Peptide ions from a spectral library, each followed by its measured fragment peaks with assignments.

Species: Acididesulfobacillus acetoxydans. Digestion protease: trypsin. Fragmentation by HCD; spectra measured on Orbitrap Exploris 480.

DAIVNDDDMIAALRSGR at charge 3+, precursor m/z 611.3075
110.072	6	?
120.082	5	?
129.103	16	?
136.076	34	?
143.118	13	?
159.078	12	a2
171.114	19	?
175.120	5	y1
185.166	5	?
187.072	16	b2
193.098	41	?
217.134	6	?
221.094	6	?
235.121	5	?
243.147	6	?
245.131	5	internal MI
272.162	4	a3
300.157	22	b3
316.168	5	internal MIA
356.148	6	?
487.784	15	y9^2
491.946	5	?
545.296	13	y10^2
564.274	5	?
578.832	7	?
579.333	13	?
581.606	4	?
581.939	6	?
593.272	4	?
602.812	19	y11^2
614.850	4	?
615.352	8	?
617.360	4	?
660.321	15	y12^2
691.344	3	?
706.355	8	?
708.836	11	y13-17^2
713.405	6	y7-17
717.348	81	y13^2
722.827	6	?
730.441	4	y7
736.915	6	?
737.413	15	?
758.374	5	y14-17^2
766.882	100	y14^2
772.368	4	?
820.396	5	b16-18^2
823.418	12	y15^2
824.405	4	?
854.750	4	?
871.904	8	?
891.422	12	?
919.474	4	?
945.420	4	?
946.517	3	?
947.516	5	?
976.490	12	?
990.488	7	?
1155.658	4	?
1156.668	10	?
1157.659	16	?
1158.659	18	?
1224.598	8	?
1229.694	3	?
How sure: 99%

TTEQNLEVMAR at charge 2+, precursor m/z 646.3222
101.072	10	imm(Q)
101.108	10	?
102.056	14	imm(E)
129.103	91	?
130.087	24	?
157.098	14	?
158.093	9	y1-17
175.108	23	a2
175.121	29	y1
183.151	10	?
185.093	43	b2-18
203.104	43	b2
213.088	7	internal TE-18
228.137	7	internal NL
228.172	7	?
229.101	9	?
231.100	9	internal TE
240.097	23	internal EQ-18
246.158	14	y2
258.110	13	internal EQ
314.136	26	b3-18
332.151	8	b3
349.173	9	?
354.140	16	?
358.146	18	?
377.199	43	y3
421.260	10	?
471.743	18	y8-18^2
476.266	53	y4
522.791	11	?
523.289	35	?
532.291	9	?
534.343	9	?
535.345	21	?
573.264	11	?
576.334	8	?
587.298	11	y5-18
605.310	100	y5
615.303	10	?
618.336	16	?
636.858	7	?
637.366	37	?
637.848	12	?
690.432	16	?
691.435	24	?
692.436	26	?
718.397	62	y6
805.461	8	?
806.463	24	?
832.439	100	y7
933.505	13	?
934.520	32	?
935.528	42	?
943.470	24	y8-17
960.499	85	y8
1045.564	13	?
1046.548	17	?
1062.575	34	?
1063.586	76	?
1071.531	8	y9-18
1072.516	11	y9-17
1089.543	75	y9
1161.652	12	?
1162.656	55	?
How sure: 99%